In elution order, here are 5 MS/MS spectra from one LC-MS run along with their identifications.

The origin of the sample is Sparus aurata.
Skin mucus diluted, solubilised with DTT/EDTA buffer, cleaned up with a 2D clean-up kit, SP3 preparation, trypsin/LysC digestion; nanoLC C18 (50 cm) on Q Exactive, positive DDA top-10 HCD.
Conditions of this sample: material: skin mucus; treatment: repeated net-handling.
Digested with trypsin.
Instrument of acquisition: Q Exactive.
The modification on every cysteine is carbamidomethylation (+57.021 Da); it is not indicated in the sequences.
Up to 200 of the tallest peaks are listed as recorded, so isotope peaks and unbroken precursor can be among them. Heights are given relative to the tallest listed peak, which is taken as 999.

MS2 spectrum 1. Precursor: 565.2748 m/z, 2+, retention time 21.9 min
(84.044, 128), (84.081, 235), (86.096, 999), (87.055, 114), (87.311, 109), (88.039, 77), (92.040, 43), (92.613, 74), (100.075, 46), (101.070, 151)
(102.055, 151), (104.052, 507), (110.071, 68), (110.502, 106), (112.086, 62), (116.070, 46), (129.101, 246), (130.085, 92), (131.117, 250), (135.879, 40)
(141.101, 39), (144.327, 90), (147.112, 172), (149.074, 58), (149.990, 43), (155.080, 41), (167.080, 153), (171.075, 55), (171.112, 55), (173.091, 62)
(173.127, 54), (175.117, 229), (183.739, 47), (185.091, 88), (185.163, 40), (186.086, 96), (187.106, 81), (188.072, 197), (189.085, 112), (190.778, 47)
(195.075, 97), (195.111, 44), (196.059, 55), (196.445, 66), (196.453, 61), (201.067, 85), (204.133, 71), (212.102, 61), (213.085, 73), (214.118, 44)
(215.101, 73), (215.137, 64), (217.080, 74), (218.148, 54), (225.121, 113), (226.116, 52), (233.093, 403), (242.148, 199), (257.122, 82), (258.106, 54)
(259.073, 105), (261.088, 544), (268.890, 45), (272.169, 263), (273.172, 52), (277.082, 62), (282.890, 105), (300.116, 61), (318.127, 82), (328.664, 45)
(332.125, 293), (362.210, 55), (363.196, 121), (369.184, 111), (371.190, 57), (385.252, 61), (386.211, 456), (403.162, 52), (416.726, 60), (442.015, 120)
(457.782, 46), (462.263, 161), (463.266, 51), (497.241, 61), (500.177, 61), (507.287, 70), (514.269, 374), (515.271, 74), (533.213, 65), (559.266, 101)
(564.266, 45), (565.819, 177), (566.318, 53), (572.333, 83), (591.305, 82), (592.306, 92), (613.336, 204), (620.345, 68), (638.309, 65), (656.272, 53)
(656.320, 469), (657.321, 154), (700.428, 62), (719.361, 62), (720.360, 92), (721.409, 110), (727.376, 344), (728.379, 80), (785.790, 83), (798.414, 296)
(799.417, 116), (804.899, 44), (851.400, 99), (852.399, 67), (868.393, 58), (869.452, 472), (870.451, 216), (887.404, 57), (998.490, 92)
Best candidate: MEAANVQPNR (secure, 99%)
PTMs: none | Molecular formula: C45H76N16O16S | Calculated mass: 1128.5346 Da | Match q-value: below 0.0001 | Source protein: Leucine rich pentatricopeptide repeat containing (LRPPRC, A0A671YBL8) | Protein positions: 209-218 | Order taken from the database: P8-N9
Peak assignments: {"175.117": "y1", "386.211": "y3", "514.269": "y4", "613.336": "y5", "727.376": "y6", "798.414": "y7", "869.452": "y8", "998.490": "y9", "261.088": "b2", "332.125": "b3", "403.162": "b4", "369.184": "y3-NH3", "497.241": "y4-NH3", "500.177": "b5-NH3", "233.093": "a2", "257.122": "internal-AAN", "84.044": "imm(E-H2O)", "87.055": "imm(N)", "101.070": "imm(Q)", "102.055": "imm(E)", "104.052": "imm(M)", "112.086": "imm(R-NH3)", "515.271": "y4 isotope", "728.379": "y6 isotope", "799.417": "y7 isotope", "870.451": "y8 isotope"}

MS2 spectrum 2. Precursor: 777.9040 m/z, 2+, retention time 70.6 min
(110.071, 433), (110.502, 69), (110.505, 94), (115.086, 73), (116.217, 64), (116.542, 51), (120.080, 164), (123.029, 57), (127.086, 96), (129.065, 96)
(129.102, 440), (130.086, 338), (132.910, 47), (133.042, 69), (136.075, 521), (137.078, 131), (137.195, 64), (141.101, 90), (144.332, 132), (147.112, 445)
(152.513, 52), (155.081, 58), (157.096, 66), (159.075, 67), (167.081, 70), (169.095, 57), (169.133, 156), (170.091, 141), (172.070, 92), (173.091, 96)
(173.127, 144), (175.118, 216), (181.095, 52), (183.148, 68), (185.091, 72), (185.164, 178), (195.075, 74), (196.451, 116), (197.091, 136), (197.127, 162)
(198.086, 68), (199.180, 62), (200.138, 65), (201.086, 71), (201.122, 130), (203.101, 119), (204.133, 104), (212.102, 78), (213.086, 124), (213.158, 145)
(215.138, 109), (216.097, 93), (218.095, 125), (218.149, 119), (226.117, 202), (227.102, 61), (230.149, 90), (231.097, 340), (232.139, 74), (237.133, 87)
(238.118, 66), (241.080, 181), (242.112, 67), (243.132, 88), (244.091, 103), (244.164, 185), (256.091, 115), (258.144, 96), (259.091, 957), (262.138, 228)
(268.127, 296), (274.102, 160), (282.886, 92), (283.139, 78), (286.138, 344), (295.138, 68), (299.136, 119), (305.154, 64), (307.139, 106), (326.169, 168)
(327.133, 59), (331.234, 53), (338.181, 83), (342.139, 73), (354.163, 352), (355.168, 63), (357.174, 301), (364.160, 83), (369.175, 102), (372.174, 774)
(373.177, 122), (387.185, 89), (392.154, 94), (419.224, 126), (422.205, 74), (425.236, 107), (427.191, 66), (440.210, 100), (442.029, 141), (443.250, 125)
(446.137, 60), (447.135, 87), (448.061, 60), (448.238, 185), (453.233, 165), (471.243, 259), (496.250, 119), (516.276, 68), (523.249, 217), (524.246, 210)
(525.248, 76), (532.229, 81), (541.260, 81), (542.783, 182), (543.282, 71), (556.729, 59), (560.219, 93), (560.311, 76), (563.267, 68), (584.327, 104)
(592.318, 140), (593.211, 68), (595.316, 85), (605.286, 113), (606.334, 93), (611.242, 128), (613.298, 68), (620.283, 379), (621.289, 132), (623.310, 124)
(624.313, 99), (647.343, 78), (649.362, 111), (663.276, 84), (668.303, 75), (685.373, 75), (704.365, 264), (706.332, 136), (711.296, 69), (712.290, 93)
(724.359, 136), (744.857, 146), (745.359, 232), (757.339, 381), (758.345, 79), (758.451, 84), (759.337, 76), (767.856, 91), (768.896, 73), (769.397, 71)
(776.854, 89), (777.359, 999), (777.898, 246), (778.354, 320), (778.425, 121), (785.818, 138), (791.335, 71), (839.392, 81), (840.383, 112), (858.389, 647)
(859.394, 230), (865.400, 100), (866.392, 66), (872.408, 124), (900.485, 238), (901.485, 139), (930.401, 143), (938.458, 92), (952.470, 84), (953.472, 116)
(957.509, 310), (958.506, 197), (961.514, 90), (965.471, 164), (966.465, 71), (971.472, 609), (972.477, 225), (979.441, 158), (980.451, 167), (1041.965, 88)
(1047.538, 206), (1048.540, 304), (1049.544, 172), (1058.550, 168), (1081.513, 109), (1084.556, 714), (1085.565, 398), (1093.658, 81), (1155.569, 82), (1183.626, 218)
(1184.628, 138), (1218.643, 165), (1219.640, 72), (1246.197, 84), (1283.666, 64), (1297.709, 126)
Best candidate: EELVLLTHGDSVDK (secure, 99%)
PTMs: none | Molecular formula: C67H111N17O25 | Calculated mass: 1553.7937 Da | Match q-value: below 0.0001 | Source protein: GMP synthase [glutamine-hydrolyzing] (GMPS, A0A671YCN0) | Protein positions: 147-160 | Order taken from the database: S11-V12
Peak assignments: {"147.112": "y1", "262.138": "y2", "448.238": "y4", "563.267": "y5", "620.283": "y6", "757.339": "y7", "858.389": "y8", "971.472": "y9", "1084.556": "y10", "542.783": "y10(2+)", "1183.626": "y11", "592.318": "y11(2+)", "259.091": "b2", "372.174": "b3", "471.243": "b4", "584.327": "b5", "129.102": "y1-H2O", "130.086": "y1-NH3", "840.383": "y8-H2O", "953.472": "y9-H2O", "241.080": "b2-H2O", "354.163": "b3-H2O", "453.233": "b4-H2O", "231.097": "a2", "443.250": "a4", "768.896": "parent-H2O(2+)", "777.898": "parent(2+)", "185.164": "internal-LV-CO", "197.127": "internal-LT-H2O", "213.158": "internal-LV", "215.138": "internal-LT", "243.132": "internal-EL", "110.071": "imm(H)", "355.168": "b3-H2O isotope", "373.177": "b3 isotope", "543.282": "y10(2+) isotope", "621.289": "y6 isotope", "758.345": "y7 isotope", "769.397": "parent-H2O(2+) isotope", "859.394": "y8 isotope", "972.477": "y9 isotope", "1085.565": "y10 isotope", "1184.628": "y11 isotope"}
Probable second peptide in the scan: DASLHVFSDASGAM[Oxidation]K (2+, m/z 776.36): b3 274.102, b4 387.185, y4 422.205, b5 524.246, b6 623.310

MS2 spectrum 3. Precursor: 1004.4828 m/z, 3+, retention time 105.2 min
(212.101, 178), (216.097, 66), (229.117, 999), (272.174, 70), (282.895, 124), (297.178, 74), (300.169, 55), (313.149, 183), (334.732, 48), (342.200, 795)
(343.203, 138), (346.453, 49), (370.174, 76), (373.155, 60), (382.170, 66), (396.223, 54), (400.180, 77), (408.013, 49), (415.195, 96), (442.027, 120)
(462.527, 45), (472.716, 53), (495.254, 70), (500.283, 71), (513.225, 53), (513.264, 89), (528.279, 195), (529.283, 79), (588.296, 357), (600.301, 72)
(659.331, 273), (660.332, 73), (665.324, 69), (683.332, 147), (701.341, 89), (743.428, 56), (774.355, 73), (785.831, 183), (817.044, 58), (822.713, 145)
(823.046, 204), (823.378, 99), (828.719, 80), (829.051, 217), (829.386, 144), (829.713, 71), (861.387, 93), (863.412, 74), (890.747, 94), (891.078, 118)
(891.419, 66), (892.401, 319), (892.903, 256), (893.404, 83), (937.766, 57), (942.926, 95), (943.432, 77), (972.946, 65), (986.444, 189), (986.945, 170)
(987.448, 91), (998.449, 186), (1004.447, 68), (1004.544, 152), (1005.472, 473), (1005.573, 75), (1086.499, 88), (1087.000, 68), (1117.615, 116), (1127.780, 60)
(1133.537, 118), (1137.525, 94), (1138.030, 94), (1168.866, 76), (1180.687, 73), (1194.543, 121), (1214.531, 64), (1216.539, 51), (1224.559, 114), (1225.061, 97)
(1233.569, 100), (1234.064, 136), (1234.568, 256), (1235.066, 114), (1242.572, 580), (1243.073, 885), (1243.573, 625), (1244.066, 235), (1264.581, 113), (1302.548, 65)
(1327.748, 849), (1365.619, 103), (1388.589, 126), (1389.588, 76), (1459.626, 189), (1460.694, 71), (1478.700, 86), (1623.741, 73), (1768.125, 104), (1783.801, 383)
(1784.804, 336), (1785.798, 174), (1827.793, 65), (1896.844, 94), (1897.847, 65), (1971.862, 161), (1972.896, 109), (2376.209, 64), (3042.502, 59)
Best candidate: DILWPNTSLSTPVQASSSEHSDAPSQEK (secure, 99%)
PTMs: none | Molecular formula: C128H199N35O49 | Calculated mass: 3010.4156 Da | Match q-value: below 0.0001 | Source protein: Caspase-8-like (LOC115573378, A0A671WWF6) | Protein positions: 92-119 | Order taken from the database: D1-I2, P5-T7, S8-L9, P12-Q14, S18-E19, P24-K28
Peak assignments: {"588.296": "y5", "659.331": "y6", "774.355": "y7", "861.387": "y8", "998.449": "y9", "1214.531": "y11", "1388.589": "y13", "1459.626": "y14", "1783.801": "y17", "892.401": "y17(2+)", "942.926": "y18(2+)", "1971.862": "y19", "986.444": "y19(2+)", "1086.499": "y21(2+)", "1242.572": "y24(2+)", "890.747": "y25(3+)", "229.117": "b2", "342.200": "b3", "528.279": "b4", "785.831": "y15-NH3(2+)", "1233.569": "y24-H2O(2+)", "500.283": "a4", "212.101": "internal-PN", "216.097": "internal-NT", "272.174": "internal-LW-CO", "300.169": "internal-LW", "313.149": "internal-PNT", "396.223": "internal-PVQA", "400.180": "internal-PNTS", "513.264": "internal-PNTSL", "343.203": "b3 isotope", "529.283": "b4 isotope", "660.332": "y6 isotope", "891.078": "y25(3+) isotope", "891.419": "y25(3+) 2nd isotope", "892.903": "y17(2+) isotope", "893.404": "y17(2+) 2nd isotope", "943.432": "y18(2+) isotope", "986.945": "y19(2+) isotope", "987.448": "y19(2+) 2nd isotope", "1087.000": "y21(2+) isotope", "1234.064": "y24-H2O(2+) isotope", "1234.568": "y24-H2O(2+) 2nd isotope", "1235.066": "y24-H2O(2+) 3rd isotope", "1243.073": "y24(2+) isotope", "1243.573": "y24(2+) 2nd isotope", "1244.066": "y24(2+) 3rd isotope", "1389.588": "y13 isotope", "1784.804": "y17 isotope", "1785.798": "y17 2nd isotope"}
Probable second peptide in the scan: ISEAMLTMNDNIESINSK (2+, m/z 1005.48): y10 1133.537, y11 1264.581, y12 1365.619, y13 1478.700

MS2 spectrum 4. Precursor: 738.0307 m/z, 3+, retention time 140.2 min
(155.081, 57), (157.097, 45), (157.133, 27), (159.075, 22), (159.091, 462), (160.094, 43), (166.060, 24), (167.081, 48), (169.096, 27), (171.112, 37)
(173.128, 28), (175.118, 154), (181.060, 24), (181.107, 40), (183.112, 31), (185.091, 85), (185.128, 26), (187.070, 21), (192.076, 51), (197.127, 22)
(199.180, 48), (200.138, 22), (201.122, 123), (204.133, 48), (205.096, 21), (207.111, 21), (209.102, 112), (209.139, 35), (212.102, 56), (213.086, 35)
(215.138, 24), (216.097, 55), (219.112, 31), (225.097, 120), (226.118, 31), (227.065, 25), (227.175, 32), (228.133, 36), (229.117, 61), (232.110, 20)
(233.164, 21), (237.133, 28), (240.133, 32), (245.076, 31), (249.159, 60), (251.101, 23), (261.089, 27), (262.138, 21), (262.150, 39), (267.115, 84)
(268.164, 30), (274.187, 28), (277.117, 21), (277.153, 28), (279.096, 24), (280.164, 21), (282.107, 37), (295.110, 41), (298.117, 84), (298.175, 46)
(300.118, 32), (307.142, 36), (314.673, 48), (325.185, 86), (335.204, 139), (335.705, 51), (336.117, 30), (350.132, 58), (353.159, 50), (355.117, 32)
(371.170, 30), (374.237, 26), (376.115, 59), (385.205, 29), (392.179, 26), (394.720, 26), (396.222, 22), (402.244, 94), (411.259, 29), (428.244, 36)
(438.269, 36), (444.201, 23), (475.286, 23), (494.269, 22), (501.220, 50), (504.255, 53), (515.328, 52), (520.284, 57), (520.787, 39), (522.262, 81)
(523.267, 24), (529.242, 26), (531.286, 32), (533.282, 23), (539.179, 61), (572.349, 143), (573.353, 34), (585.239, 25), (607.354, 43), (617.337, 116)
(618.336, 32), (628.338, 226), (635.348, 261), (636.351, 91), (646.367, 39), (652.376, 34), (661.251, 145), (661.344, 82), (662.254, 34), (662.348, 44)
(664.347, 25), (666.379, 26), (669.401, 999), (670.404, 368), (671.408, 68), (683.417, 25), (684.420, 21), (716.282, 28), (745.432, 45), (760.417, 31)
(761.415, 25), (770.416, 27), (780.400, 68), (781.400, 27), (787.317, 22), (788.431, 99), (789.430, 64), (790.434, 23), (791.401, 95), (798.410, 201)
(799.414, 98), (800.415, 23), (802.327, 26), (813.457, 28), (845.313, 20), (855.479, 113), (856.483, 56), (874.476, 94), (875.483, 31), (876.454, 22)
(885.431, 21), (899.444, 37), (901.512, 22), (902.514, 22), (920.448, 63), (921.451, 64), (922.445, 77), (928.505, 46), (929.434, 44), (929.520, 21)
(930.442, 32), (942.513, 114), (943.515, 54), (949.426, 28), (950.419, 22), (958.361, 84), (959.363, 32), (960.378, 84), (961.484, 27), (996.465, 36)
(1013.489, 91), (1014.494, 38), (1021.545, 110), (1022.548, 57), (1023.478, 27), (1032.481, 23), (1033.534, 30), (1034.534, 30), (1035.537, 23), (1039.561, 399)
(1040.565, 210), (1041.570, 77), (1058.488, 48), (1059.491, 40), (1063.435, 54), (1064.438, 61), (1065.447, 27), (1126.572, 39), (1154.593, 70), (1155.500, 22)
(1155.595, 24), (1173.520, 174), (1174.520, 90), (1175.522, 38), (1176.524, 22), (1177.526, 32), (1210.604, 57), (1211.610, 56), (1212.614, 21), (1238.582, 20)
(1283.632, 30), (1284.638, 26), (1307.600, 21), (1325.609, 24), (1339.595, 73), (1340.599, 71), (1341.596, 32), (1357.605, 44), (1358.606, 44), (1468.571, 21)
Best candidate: HSPSLIYMEDPSWPGLGAVR (secure, 99%)
PTMs: none | Molecular formula: C100H150N26O29S | Calculated mass: 2211.0783 Da | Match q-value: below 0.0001 | Source protein: Pyridoxal-dependent decarboxylase domain-containing protein 1 (PDXDC1, A0A671V460) | Protein positions: 495-514 | Order taken from the database: H1-S2, P3-S4, G17-A18
Peak assignments: {"175.118": "y1", "274.187": "y2", "402.244": "y4", "515.328": "y5", "572.349": "y6", "669.401": "y7", "335.204": "y7(2+)", "855.479": "y8", "428.244": "y8(2+)", "942.513": "y9", "1039.561": "y10", "520.284": "y10(2+)", "1154.593": "y11", "1283.632": "y12", "225.097": "b2", "205.096": "b4(2+)", "522.262": "b5", "635.348": "b6", "798.410": "b7", "1058.488": "b9", "1173.520": "b10", "1357.605": "b12", "652.376": "y7-NH3", "1021.545": "y10-H2O", "504.255": "b5-H2O", "617.337": "b6-H2O", "780.400": "b7-H2O", "1155.500": "b10-H2O", "1339.595": "b12-H2O", "494.269": "a5", "607.354": "a6", "770.416": "a7", "155.081": "internal-PG", "157.097": "internal-SP-CO", "167.081": "internal-SP-H2O", "171.112": "internal-GL", "173.128": "internal-SL-CO", "183.112": "internal-SL-H2O", "185.091": "internal-SP", "199.180": "internal-LI-CO", "201.122": "internal-SL", "213.086": "internal-DP", "227.065": "internal-ED-H2O", "227.175": "internal-LI", "228.133": "internal-GLG", "245.076": "internal-ED", "249.159": "internal-IY-CO", "261.089": "internal-ME", "267.115": "internal-YM-CO", "268.164": "internal-PGL", "277.153": "internal-IY", "280.164": "internal-PSL-H2O", "282.107": "internal-DPS-H2O", "295.110": "internal-YM", "298.175": "internal-PSL", "300.118": "internal-DPS", "325.185": "internal-PGLG", "353.159": "internal-PSW-H2O", "371.170": "internal-PSW", "376.115": "internal-MED", "385.205": "internal-SPSL", "396.222": "internal-PGLGA", "411.259": "internal-PSLI", "539.179": "internal-YMED", "159.091": "imm(W)", "160.094": "imm(W) isotope", "335.705": "y7(2+) isotope", "520.787": "y10(2+) isotope", "523.267": "b5 isotope", "573.353": "y6 isotope", "618.336": "b6-H2O isotope", "636.351": "b6 isotope", "670.404": "y7 isotope", "671.408": "y7 2nd isotope", "781.400": "b7-H2O isotope", "799.414": "b7 isotope", "800.415": "b7 2nd isotope", "856.483": "y8 isotope", "943.515": "y9 isotope", "1022.548": "y10-H2O isotope", "1040.565": "y10 isotope", "1041.570": "y10 2nd isotope", "1059.491": "b9 isotope", "1155.595": "y11 isotope", "1174.520": "b10 isotope", "1175.522": "b10 2nd isotope", "1176.524": "b10 3rd isotope", "1284.638": "y12 isotope", "1340.599": "b12-H2O isotope", "1341.596": "b12-H2O 2nd isotope", "1358.606": "b12 isotope"}

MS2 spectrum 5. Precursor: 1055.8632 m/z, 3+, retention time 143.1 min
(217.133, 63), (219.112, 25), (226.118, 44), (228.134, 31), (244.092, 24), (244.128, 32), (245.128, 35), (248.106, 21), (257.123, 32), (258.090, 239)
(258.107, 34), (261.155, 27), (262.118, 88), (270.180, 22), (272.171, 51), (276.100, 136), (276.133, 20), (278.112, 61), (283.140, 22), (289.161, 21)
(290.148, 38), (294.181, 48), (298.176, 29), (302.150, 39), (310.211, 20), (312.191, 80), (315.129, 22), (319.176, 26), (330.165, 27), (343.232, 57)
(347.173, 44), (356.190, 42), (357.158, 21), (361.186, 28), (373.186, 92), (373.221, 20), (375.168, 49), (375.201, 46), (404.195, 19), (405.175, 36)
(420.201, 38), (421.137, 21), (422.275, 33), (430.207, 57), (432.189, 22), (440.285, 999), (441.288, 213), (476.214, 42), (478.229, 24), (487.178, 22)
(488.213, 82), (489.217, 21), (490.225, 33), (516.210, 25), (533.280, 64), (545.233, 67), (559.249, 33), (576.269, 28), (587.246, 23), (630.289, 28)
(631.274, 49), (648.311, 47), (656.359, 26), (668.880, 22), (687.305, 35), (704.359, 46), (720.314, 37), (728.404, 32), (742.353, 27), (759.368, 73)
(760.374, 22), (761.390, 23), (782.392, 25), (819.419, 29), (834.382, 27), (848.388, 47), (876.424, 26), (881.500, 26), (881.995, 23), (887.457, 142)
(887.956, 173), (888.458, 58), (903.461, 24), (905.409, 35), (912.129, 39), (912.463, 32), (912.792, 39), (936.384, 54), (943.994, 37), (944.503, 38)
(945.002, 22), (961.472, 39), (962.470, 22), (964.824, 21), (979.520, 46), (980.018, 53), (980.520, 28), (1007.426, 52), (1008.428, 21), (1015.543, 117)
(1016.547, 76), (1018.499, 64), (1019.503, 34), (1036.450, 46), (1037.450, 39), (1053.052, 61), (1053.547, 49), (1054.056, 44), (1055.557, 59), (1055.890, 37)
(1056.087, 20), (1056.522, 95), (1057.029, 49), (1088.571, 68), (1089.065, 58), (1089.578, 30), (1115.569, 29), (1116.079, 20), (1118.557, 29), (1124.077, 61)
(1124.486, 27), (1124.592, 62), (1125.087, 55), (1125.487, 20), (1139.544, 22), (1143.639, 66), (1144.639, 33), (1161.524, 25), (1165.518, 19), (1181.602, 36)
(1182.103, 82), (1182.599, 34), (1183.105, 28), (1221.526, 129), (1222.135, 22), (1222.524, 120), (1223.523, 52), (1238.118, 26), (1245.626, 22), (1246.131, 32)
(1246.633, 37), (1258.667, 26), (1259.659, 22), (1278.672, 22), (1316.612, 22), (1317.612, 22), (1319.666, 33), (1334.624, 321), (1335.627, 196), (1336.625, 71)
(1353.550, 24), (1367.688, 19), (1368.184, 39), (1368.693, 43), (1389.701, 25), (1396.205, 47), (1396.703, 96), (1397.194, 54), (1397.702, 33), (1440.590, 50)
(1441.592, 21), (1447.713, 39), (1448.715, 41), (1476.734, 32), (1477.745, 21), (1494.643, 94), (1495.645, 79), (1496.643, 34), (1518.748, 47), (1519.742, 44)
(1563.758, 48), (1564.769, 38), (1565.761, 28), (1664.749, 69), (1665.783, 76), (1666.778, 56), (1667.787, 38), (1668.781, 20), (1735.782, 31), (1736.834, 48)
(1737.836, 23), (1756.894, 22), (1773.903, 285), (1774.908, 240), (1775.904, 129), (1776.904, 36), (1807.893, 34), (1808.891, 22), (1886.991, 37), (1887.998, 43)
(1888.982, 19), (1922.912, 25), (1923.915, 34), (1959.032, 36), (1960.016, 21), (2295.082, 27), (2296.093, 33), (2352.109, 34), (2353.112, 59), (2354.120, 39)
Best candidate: GSMVGPFQDAAFALPISSMDKPVYTDPPVK (secure, 99%)
PTMs: none | Molecular formula: C144H221N33O43S2 | Calculated mass: 3164.5562 Da | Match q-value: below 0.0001 | Source protein: Peptidyl-prolyl cis-trans isomerase (PIN4, A0A671Z3D5) | Protein positions: 113-142 | Order taken from the database: G1-M3, P6-F7, P15-I16, P22-V23, T25-D26, P28-K30
Peak assignments: {"343.232": "y3", "440.285": "y4", "656.359": "y6", "819.419": "y7", "1015.543": "y9", "1143.639": "y10", "1258.667": "y11", "1389.701": "y12", "1476.734": "y13", "1563.758": "y14", "782.392": "y14(2+)", "1773.903": "y16", "887.457": "y16(2+)", "1886.991": "y17", "943.994": "y17(2+)", "979.520": "y18(2+)", "1053.052": "y19(2+)", "1088.571": "y20(2+)", "1124.077": "y21(2+)", "1181.602": "y22(2+)", "1245.626": "y23(2+)", "1367.688": "y25(2+)", "1396.205": "y26(2+)", "276.100": "b3", "375.168": "b4", "432.189": "b5", "422.275": "y4-H2O", "1756.894": "y16-NH3", "1115.569": "y21-NH3(2+)", "258.090": "b3-H2O", "357.158": "b4-H2O", "248.106": "a3", "347.173": "a4", "404.195": "a5", "217.133": "internal-PF-CO", "219.112": "internal-AF", "244.092": "internal-QD", "244.128": "internal-DK", "245.128": "internal-PF", "258.107": "internal-DAA", "276.133": "internal-FQ", "290.148": "internal-AAF", "294.181": "internal-PPV", "298.176": "internal-PIS", "302.150": "internal-GPF", "315.129": "internal-QDA", "361.186": "internal-AAFA", "373.186": "internal-PFQ", "405.175": "internal-DAAF", "421.137": "internal-SSMD", "430.207": "internal-GPFQ", "488.213": "internal-PFQD", "559.249": "internal-PFQDA", "576.269": "internal-PVYTD", "630.289": "internal-PFQDAA", "631.274": "internal-PISSMD", "441.288": "y4 isotope", "489.217": "internal-PFQD isotope", "887.956": "y16(2+) isotope", "888.458": "y16(2+) 2nd isotope", "944.503": "y17(2+) isotope", "945.002": "y17(2+) 2nd isotope", "980.018": "y18(2+) isotope", "980.520": "y18(2+) 2nd isotope", "1016.547": "y9 isotope", "1053.547": "y19(2+) isotope", "1054.056": "y19(2+) 2nd isotope", "1089.065": "y20(2+) isotope", "1116.079": "y21-NH3(2+) isotope", "1144.639": "y10 isotope", "1182.103": "y22(2+) isotope", "1182.599": "y22(2+) 2nd isotope", "1183.105": "y22(2+) 3rd isotope", "1246.131": "y23(2+) isotope", "1246.633": "y23(2+) 2nd isotope", "1368.184": "y25(2+) isotope", "1368.693": "y25(2+) 2nd isotope", "1396.703": "y26(2+) isotope", "1397.194": "y26(2+) 2nd isotope", "1397.702": "y26(2+) 3rd isotope", "1477.745": "y13 isotope", "1564.769": "y14 isotope", "1565.761": "y14 2nd isotope", "1774.908": "y16 isotope", "1775.904": "y16 2nd isotope", "1776.904": "y16 3rd isotope", "1887.998": "y17 isotope"}